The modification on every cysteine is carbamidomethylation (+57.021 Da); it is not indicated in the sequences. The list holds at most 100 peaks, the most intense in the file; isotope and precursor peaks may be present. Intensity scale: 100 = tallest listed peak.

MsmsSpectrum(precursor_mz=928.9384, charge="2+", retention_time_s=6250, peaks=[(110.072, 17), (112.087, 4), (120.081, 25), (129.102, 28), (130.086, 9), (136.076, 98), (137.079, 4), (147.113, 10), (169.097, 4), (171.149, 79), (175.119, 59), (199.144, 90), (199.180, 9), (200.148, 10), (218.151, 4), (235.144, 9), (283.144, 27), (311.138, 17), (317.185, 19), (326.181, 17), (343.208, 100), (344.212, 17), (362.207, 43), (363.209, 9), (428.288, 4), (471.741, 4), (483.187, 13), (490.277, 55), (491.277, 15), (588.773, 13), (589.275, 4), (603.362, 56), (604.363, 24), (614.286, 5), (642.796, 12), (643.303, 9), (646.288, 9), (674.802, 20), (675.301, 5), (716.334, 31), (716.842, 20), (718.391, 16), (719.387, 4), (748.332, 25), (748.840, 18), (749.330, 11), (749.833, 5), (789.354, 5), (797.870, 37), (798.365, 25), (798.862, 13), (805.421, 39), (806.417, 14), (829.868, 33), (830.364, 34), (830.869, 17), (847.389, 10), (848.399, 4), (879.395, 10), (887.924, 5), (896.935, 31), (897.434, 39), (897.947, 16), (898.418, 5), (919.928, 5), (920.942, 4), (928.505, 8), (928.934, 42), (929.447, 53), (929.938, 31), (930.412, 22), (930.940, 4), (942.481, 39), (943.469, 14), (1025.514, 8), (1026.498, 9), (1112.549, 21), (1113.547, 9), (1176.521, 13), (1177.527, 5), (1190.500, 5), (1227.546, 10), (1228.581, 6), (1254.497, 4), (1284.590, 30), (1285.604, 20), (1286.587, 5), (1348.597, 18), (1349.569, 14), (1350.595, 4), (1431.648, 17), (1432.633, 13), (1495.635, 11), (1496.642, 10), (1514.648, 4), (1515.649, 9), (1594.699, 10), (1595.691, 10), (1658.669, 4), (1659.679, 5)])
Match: VVYFGDSM[Oxidation]HSDIFPAR - firm
Modified residues: oxidation on M8 | Formula: C84H121N21O25S | Theoretical neutral mass: 1855.8563 Da | Precursor error: +3.2 ppm | Share of listed intensity explained: 77% | Bond coverage: 13 of 15 | From protein: 5'-nucleotidase domain-containing protein 1 (NT5DC1, Q5TFE4) | Location: 308-323 | Protein's organism: Homo sapiens | Precursor neutral mass: 1855.862 Da
Explained peaks:
175.119 → y1 +R
343.208 → y3 +PA
490.277 → y4 +F
603.362 → y5 +I
718.391 → y6 +D
805.421 → y7 +S
942.481 → y8 +H
471.741 → y8++
588.773 → y10++ +SM[Oxidation]
646.288 → y11++ +D
1348.597 → y12 +G
674.802 → y12++
1495.635 → y13 +F
748.332 → y13++
829.868 → y14++ +Y
879.395 → y15++ +V
199.144 → b2 +VV
362.207 → b3 +Y
1254.497 → b11
1514.648 → b13 +IF
326.181 → y3-NH3
1025.514 → y9-CH4SO
1112.549 → y10-CH4SO
614.286 → y11-CH4SO++
1284.590 → y12-CH4SO
716.334 → y13-CH4SO++
797.870 → y14-CH4SO++
1349.569 → b12-H2O
171.149 → a2
896.935 → p-CH4SO++
919.928 → p-H2O++
928.934 → p++
169.097 → internal-PA
283.144 → internal-YF-CO
311.138 → internal-YF
483.187 → internal-YFGD
110.072 → imm(H)
112.087 → imm(R-NH3)
120.081 → imm(F)
136.076 → imm(Y)
137.079 → imm(Y) M+1
200.148 → b2 M+1
344.212 → y3 M+1
363.209 → b3 M+1
491.277 → y4 M+1
589.275 → y10++ M+1
604.363 → y5 M+1
675.301 → y12++ M+1
716.842 → y13-CH4SO++ M+1
748.840 → y13++ M+1
798.365 → y14-CH4SO++ M+1
798.862 → y14-CH4SO++ M+2
806.417 → y7 M+1
830.364 → y14++ M+1
830.869 → y14++ M+2
897.434 → p-CH4SO++ M+1
1113.547 → y10-CH4SO M+1
1285.604 → y12-CH4SO M+1
1496.642 → y13 M+1

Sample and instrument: Sample: Homo sapiens. Recorded for this sample: strain: primary erythroid progenitor (CFU-E) cells; material: whole cell lysate; clinical group: healthy donor; treatment: unstimulated, growth factor deprived; method: label-free LC-MS/MS, Q Exactive. The digest was prepared with trypsin. Fragmentation | HCD.